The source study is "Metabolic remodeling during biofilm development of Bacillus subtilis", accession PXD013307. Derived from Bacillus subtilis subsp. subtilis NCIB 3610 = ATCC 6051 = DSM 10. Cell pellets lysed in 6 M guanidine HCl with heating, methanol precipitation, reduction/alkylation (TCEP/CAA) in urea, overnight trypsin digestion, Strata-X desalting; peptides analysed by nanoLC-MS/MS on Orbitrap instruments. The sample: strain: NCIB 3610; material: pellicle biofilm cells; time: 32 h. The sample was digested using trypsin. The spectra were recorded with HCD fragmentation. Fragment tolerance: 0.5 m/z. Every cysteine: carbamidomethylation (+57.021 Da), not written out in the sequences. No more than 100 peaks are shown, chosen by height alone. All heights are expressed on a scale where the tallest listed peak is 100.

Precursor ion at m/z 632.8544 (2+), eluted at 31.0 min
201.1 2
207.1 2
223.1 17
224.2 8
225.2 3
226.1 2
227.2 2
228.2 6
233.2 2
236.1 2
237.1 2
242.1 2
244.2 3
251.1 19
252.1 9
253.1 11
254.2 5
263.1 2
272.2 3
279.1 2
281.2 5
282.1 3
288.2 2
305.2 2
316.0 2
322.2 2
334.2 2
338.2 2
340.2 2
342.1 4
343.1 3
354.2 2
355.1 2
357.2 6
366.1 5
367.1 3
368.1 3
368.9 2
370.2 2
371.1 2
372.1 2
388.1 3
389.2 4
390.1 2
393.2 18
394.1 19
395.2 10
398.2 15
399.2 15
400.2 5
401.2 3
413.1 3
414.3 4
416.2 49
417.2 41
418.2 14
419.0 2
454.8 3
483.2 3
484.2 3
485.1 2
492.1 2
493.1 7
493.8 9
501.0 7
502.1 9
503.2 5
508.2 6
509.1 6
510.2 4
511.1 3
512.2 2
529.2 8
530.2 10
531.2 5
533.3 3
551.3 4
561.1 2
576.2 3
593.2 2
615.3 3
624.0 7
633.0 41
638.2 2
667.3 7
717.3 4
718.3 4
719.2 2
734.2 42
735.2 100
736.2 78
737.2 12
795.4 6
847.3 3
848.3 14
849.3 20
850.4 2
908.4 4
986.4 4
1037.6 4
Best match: INELQHEILR, probability 98%
Modified residues: none | Chemical formula: C55H93N17O17 | Explained intensity: 20% | From protein: Uncharacterized protein YydD (yydD, Q45598) | Location: 406-415 | Order not fixed by the main ion series: I1-N2, E7-I8, L9-R10
Assigned peaks: 288.2: y2; 530.2: y4; 667.3: y5; 795.4: y6; 398.2: y6++; 908.4: y7; 1037.6: y8; 228.2: b2; 357.2: b3; 735.2: b6; 718.3: b6-NH3; 847.3: b7-NH3; 719.2: b6-NH3 13C